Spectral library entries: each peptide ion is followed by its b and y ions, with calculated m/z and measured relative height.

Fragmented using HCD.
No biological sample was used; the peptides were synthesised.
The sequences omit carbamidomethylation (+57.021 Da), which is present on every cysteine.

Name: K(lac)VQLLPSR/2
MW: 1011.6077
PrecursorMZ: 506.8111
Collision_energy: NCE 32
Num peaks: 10
175.119 100 y1
300.192 40 b2
357.219 1 y6(2+)
359.204 40 y3
428.250 16 b3
472.288 20 y4
541.334 7 b4
585.372 23 y5
713.430 78 y6
812.499 14 y7

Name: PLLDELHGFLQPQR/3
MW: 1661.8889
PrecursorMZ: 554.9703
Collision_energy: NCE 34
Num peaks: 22
175.119 30 y1
211.144 28 b2
324.228 4 b3
400.230 41 y3
409.724 7 b7(2+)
438.235 12 b8(2+)
439.255 8 b4
491.764 36 y8(2+)
511.769 5 b9(2+)
528.289 14 y4
548.307 9 y9(2+)
568.298 7 b5
612.828 8 y10(2+)
641.373 19 y5
670.341 9 y11(2+)
681.382 4 b6
726.883 30 y12(2+)
783.425 19 y13(2+)
788.441 23 y6
845.463 100 y7
982.522 47 y8
1095.606 6 y9

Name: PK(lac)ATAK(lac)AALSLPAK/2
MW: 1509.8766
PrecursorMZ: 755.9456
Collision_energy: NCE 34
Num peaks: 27
147.113 26 y1
218.150 17 y2
298.176 62 b2
315.203 100 y3
369.213 34 b3
406.729 14 b7(2+)
428.287 26 y4
442.248 8 b8(2+)
470.261 14 b4
498.790 3 b9(2+)
515.319 12 y5
541.298 10 b5
542.306 7 b10(2+)
628.403 4 y6
699.440 8 y7
741.414 12 b6
770.477 19 y8
812.451 15 b7
883.488 17 b8
970.593 14 y9
996.572 7 b9
1041.630 14 y10
1083.604 3 b10
1142.678 24 y11
1196.688 3 b11
1213.715 38 y12
1413.831 5 y13

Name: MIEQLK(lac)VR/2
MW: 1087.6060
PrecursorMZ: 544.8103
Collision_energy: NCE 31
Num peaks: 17
175.119 22 y1
245.132 26 b2
274.187 15 y2
294.197 1 y4(2+)
358.227 1 y5(2+)
374.174 5 b3
422.748 1 y6(2+)
474.303 30 y3
479.290 1 y7(2+)
502.233 3 b4
587.388 22 y4
615.317 1 b5
715.446 29 y5
815.433 1 b6
844.489 100 y6
914.502 1 b7
957.573 13 y7

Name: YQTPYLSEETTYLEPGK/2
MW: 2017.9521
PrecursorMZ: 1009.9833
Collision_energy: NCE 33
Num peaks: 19
147.113 14 y1
204.134 17 y2
292.129 68 b2
301.187 100 y3
393.177 22 b3
430.230 13 y4
543.314 6 y5
706.377 6 y6
766.377 3 b6
807.425 10 y7
813.898 4 y14(2+)
908.472 8 y8
1037.515 10 y9
1166.558 8 y10
1253.590 33 y11
1366.674 15 y12
1529.737 4 y13
1626.790 22 y14
1727.837 6 y15

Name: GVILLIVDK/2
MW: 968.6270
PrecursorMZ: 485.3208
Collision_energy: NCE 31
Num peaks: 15
147.113 23 y1
157.097 51 b2
262.140 43 y2
270.181 49 b3
350.734 1 y6(2+)
361.208 57 y3
383.265 14 b4
407.276 4 y7(2+)
474.292 52 y4
496.349 3 b5
587.376 100 y5
609.433 2 b6
700.460 89 y6
813.544 52 y7
823.529 1 b8

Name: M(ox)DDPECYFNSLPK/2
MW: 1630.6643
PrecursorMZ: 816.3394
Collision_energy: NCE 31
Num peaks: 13
147.113 48 y1
244.166 100 y2
263.070 54 b2
357.250 8 y3
378.097 46 b3
444.282 9 y4
475.149 2 b4
514.747 3 y8(2+)
558.325 10 y5
604.192 1 b5
705.393 20 y6
868.456 8 y7
1254.582 3 y10

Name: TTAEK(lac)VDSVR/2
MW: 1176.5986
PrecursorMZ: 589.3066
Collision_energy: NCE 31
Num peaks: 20
203.103 45 b2
274.140 7 b3
274.187 7 y2
361.219 40 y3
388.219 16 y6(2+)
403.182 11 b4
452.740 10 y7(2+)
476.246 52 y4
488.259 10 y8(2+)
502.251 7 b9(2+)
538.783 5 y9(2+)
575.315 92 y5
702.367 3 b6
775.431 61 y6
817.394 4 b7
904.426 1 b8
904.473 49 y7
975.511 100 y8
1003.494 1 b9
1076.558 3 y9

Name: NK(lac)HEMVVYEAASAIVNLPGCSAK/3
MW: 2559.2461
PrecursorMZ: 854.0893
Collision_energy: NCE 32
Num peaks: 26
147.113 19 y1
218.150 18 y2
305.182 15 y3
315.166 15 b2
406.192 8 b6(2+)
452.225 5 b3
455.726 4 b7(2+)
522.234 11 y5
537.258 29 b8(2+)
581.268 20 b4
601.779 72 b9(2+)
637.298 85 b10(2+)
672.816 43 b11(2+)
712.308 19 b5
716.332 23 b12(2+)
751.851 2 b13(2+)
808.393 5 b14(2+)
811.377 64 b6
825.911 2 y16(2+)
910.445 100 b7
971.491 15 b17(2+)
1048.528 1 b19(2+)
1073.508 24 b8
1202.551 26 b9
1273.588 30 b10
1344.625 6 b11

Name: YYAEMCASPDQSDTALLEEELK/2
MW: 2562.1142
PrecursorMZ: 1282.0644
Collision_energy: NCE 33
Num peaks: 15
147.113 25 y1
260.197 35 y2
327.134 60 b2
398.171 55 b3
518.282 31 y4
527.214 41 b4
647.325 39 y5
760.409 77 y6
873.493 34 y7
944.530 29 y8
1045.578 35 y9
1375.695 24 y12
1587.775 100 y14
1674.807 52 y15
1745.844 23 y16